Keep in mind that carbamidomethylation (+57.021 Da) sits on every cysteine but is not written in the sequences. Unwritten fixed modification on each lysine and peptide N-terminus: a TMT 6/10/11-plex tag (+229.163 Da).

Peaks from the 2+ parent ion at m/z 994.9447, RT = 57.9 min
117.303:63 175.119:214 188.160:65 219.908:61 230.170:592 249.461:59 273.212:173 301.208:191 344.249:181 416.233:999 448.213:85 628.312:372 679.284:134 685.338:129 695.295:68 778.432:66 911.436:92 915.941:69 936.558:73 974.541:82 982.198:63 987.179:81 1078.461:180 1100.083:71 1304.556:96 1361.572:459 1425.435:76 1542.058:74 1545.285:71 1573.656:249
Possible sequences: {"ADPDGPEAQAEACSGER": "99%"}
Calculated monoisotopic mass: 1987.8744 Da
Backbone bonds with an ion: 8 of 16
Protein: H/ACA ribonucleoprotein complex subunit 2 (NHP2, Q9NX24)
Location: 6-22
Protein's organism: Homo sapiens
Observed mass: 1987.875 Da
Order not fixed by the main ion series: P3-D4, P6-E7, A8-E11, A12-C13, S14-E16
Ion assignments:
175.119: y(1)
230.170: intact tag
273.212: a(1)
301.208: b(1)
416.233: b(2)
448.213: y(4)
628.312: b(4)
679.284: y(6)
685.338: b(5)
911.436: b(7)
1078.461: y(10)
1304.556: y(12)
1361.572: y(13)
1573.656: y(15)

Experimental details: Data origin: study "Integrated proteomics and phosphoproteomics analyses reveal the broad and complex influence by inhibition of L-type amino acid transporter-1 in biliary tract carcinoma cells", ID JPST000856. Sample from Homo sapiens. Sample details: strain: KKU-213; material: biliary tract cancer cells; extract: whole proteome. Peptides were generated by digestion with trypsin. The instrument was Q Exactive.